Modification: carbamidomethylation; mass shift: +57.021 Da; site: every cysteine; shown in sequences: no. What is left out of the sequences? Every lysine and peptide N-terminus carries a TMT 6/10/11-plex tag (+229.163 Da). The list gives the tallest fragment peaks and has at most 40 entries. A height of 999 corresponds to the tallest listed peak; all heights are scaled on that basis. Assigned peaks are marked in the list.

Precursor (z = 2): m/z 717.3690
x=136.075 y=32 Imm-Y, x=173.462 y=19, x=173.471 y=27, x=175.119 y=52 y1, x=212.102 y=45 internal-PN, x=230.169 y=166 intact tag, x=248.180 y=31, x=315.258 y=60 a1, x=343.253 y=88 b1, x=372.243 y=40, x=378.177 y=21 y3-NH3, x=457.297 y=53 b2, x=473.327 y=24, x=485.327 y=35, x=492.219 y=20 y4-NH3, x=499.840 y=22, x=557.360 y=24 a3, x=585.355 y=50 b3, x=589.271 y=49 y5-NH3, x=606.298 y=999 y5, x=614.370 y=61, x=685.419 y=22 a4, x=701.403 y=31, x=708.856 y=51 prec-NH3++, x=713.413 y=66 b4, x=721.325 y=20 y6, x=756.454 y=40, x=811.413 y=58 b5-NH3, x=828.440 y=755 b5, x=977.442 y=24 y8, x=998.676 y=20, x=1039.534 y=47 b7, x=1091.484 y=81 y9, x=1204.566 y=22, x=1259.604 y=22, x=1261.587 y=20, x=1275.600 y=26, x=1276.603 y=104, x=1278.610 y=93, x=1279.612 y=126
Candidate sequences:
1. LNQQDPNYGR [very strong]
Molecular formula: C58[13C]4H97N18[15N]O20
Calculated mass: 1432.7262 Da
Protein: THO complex subunit 2 (CTHT_0037990, G0S891)
Measured neutral mass: 1432.723 Da

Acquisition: The sample was taken from Thermochaetoides thermophila. Conditions of this sample: strain: CGMCC 3.17990; material: mycelium; medium: CCM medium; time: 3 days growth; temperature: 30, 50 and 55 °C mixed in one TMT set; fraction: 16. The protease used was trypsin. How were the spectra acquired? On Q Exactive Plus, using HCD.